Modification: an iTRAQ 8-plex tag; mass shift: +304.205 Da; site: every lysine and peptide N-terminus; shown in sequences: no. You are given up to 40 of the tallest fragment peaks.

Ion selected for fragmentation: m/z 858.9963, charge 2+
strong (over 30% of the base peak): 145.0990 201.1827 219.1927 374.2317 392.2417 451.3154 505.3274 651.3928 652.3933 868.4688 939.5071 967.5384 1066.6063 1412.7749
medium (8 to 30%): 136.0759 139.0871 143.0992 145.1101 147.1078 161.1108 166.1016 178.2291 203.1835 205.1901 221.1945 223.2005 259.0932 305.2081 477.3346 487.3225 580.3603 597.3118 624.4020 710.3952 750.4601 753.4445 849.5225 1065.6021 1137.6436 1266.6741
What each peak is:
- 451.3154: y1
- 580.3603: y2
- 651.3928: y3
- 750.4601: y4
- 849.5225: y5
- 1065.6021: y7
- 392.2417: b1
- 505.3274: b2
- 652.3933: b3
- 753.4445: b4
- 868.4688: b5
- 967.5384: b6
- 1066.6063: b7
- 1137.6436: b8
- 1266.6741: b9
- 487.3225: b2-H2O
- 477.3346: a2
- 624.4020: a3
- 305.2081: intact tag
Proposed peptides:
1. SLFTDVVAEK | 99%
Modifications: only the fixed ones
Formula: C64[13C]14H129N17[15N]2O23
Precursor error: -8.1 ppm
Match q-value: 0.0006
Protein match: Alpha-2-macroglobulin (A2M, Q7SIH1)
Position in protein: 72-81
Protein's organism: Bos taurus
Observed mass: 1715.978 Da
Order not fixed by the main ion series: none

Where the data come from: Material from Bos taurus was analysed. Experimental condition: material: serum; extract: abundant protein depletion (ProteoMiner), tryptic peptides. Digestion enzyme: trypsin. The fragmentation method was HCD, and the measurements were made on LTQ Orbitrap.